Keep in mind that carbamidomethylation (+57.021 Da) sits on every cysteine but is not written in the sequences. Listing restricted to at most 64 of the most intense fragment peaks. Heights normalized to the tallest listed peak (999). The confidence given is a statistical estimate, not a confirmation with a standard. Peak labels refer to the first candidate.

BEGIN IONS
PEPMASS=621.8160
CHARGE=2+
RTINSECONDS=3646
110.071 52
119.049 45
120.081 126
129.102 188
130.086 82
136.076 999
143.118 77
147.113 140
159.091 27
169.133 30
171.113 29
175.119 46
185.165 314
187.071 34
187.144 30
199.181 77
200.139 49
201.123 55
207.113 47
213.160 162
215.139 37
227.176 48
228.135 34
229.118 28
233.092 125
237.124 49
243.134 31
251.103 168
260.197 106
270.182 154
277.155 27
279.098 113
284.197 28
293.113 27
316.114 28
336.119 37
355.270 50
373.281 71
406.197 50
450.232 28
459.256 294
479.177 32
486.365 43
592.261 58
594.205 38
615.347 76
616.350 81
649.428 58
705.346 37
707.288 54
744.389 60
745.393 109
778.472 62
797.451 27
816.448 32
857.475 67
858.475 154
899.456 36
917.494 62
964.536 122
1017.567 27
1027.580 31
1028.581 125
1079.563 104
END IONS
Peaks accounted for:
* 129.102 = y1-H2O
* 130.086 = y1-NH3
* 136.076 = immonium Y
* 147.113 = y1
* 251.103 = a2
* 260.197 = y2
* 279.098 = b2
* 316.114 = internal-GQ[Deamidated]E
* 336.119 = b3
* 355.270 = y3-H2O
* 373.281 = y3
* 406.197 = internal-EYL
* 479.177 = internal-GQ[Deamidated]EY
* 486.365 = y4
* 594.205 = b5
* 649.428 = y5
* 778.472 = y6
* 964.536 = y8
* 1079.563 = y9
Peptide matches: {"YDGQ[Deamidated]EYLILK": "99%"}
Molecular formula: C58H87N11O19; Calculated monoisotopic mass: 1241.6180 Da; Error: -0.4 ppm; Intensity explained: 44%; Backbone bonds with an ion: 9 of 9; Order taken from the database: none

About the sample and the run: Digestion enzyme: trypsin. Instrument: Orbitrap Exploris 480; fragmentation: HCD.